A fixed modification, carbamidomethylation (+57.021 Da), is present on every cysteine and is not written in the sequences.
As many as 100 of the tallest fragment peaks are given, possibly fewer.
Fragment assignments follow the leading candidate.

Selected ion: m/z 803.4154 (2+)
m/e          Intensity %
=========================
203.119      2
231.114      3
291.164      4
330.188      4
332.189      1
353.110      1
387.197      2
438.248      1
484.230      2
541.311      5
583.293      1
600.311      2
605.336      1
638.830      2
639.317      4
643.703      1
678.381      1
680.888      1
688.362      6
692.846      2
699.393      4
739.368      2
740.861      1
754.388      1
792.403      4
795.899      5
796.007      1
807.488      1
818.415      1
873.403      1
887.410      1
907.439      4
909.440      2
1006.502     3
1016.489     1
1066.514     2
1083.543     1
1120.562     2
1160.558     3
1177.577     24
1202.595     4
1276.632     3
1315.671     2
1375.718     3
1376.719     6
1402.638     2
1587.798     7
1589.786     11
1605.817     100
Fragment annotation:
| m/z | ion |
|---|---|
| 203.12 | a(2)+ |
| 231.11 | b(2)+ |
| 291.16 | y(3)+ |
| 330.19 | b(3)+ |
| 541.31 | y(5)+ |
| 583.29 | b(6)-NH3+ |
| 600.31 | b(6)+ |
| 638.83 | y(12)++ |
| 678.38 | y(6)+ |
| 688.36 | y(13)++ |
| 692.85 | b(13)-H2O++ |
| 699.39 | b(7)+ |
| 792.40 | y(7)+ |
| 907.44 | y(8)+ |
| 1006.50 | y(9)+ |
| 1120.56 | y(10)+ |
| 1160.56 | y(11)-NH3+ |
| 1177.58 | y(11)+ |
| 1202.60 | b(11)+ |
| 1276.63 | y(12)+ |
| 1315.67 | b(12)+ |
| 1375.72 | y(13)+ |
| 1605.82 | parent+ |
Matches: {"VMVVGNVDNHHLSGK": "confident"}
PTMs: none
Elemental formula: C68H112N22O21S
Calculated mass: 1604.8093 Da
Mass error: +4.3 ppm
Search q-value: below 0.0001
Precursor neutral mass: 1604.816 Da
Order not fixed by the main ion series: V1-M2, S13-K15

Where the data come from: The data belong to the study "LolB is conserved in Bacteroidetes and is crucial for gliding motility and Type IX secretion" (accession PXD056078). Organism of origin: Flavobacterium johnsoniae. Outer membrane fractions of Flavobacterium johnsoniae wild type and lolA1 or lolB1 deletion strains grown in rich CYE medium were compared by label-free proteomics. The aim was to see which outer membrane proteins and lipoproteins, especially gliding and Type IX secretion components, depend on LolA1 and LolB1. For digestion, trypsin was used. Analysis was carried out on timsTOF Pro.